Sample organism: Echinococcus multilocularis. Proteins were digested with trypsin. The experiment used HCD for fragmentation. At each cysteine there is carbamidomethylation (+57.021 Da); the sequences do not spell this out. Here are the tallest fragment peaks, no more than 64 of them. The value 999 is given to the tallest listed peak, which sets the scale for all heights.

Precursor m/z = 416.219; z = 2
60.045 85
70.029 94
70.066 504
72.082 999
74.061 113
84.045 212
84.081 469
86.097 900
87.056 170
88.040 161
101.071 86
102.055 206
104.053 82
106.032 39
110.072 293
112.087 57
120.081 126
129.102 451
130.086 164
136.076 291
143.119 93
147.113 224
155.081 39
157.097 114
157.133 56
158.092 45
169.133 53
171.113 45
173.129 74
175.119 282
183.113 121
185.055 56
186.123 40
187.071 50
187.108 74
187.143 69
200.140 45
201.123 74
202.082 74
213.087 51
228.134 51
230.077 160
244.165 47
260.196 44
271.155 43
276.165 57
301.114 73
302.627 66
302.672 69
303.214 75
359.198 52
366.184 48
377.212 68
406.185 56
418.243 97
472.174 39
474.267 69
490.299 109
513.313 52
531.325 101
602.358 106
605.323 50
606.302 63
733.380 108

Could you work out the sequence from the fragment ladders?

Since the precursor at m/z 416.219 has charge 2+, its neutral mass is 830.423 Da.

y series, C-terminal end first, starting from the mass of water plus a proton (19.018):
y1 147.113: +128.095 = K
y2 303.214: +156.101 = R
y3 418.243: +115.029 = D
y4 531.325: +113.082 = L/I
y5 602.358: +71.033 = A
How far from the last y ion to MH+? 229.07 = a gap consistent with D + N

In the b series, reading runs from the N-terminus and begins at a proton (1.007):
b2 230.077: +229.070 = a gap consistent with D + N
b3 301.114: +71.037 = A

What the steps support is (229.070 Da)ALDRK; they leave the rest open. L stands for leucine or isoleucine, which have the same mass.

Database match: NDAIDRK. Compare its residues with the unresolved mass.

229.070 Da is ND, whose residues add up to 229.070.
Total: 830.425 Da calculated, 830.423 Da from the precursor.

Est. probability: 99%
Peaks accounted for: immonium K-NH3 at 84.081; immonium L/I at 86.097; a1 at 87.056; immonium D at 88.040; immonium R-NH3 at 112.087; y1-H2O at 129.102; y1-NH3 at 130.086; y1 at 147.113; a2 at 202.082; b2 at 230.077; b3 at 301.114; y2 at 303.214; y6++ at 359.198; y3 at 418.243; y4-H2O at 513.313; y4 at 531.325; y5 at 602.358